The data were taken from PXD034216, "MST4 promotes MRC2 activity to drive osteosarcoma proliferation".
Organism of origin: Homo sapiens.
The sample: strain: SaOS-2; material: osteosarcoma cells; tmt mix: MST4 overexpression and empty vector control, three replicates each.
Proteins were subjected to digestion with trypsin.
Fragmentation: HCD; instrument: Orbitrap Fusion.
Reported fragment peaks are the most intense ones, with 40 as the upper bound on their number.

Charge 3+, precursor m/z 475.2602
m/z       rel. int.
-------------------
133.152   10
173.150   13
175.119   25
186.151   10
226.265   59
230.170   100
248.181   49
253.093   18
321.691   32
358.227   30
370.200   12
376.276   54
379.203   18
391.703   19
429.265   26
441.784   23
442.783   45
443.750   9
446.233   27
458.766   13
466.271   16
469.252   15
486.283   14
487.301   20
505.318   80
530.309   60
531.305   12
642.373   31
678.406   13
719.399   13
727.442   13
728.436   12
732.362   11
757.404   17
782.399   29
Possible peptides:
1. (tmt)-QATHDHEK(tmt)	99%
Chemical formula: C55[13C]8H100N16[15N]2O19; Monoisotopic mass: 1422.7621 Da; Error: -2.4 ppm; Explained intensity: 59%; Bonds covered: 7 of 7; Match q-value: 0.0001; From protein: High mobility group protein 20A (HMG20A, Q9NP66); Location: 199-206; Species: Homo sapiens
Interpreted peaks: 230.170 = intact tag | 505.318 = y2 | 530.309 = b3 | 376.276 = y1 | 321.691 = y3^2 | 642.373 = y3 | 358.227 = b1 | 782.399 = b5 | 429.265 = b2 | 487.301 = y2-H2O | 391.703 = b5^2 | 253.093 = internal HD | 379.203 = y4^2 | 757.404 = y4 | 469.252 = precursor-H2O^3 | 370.200 = y4-H2O^2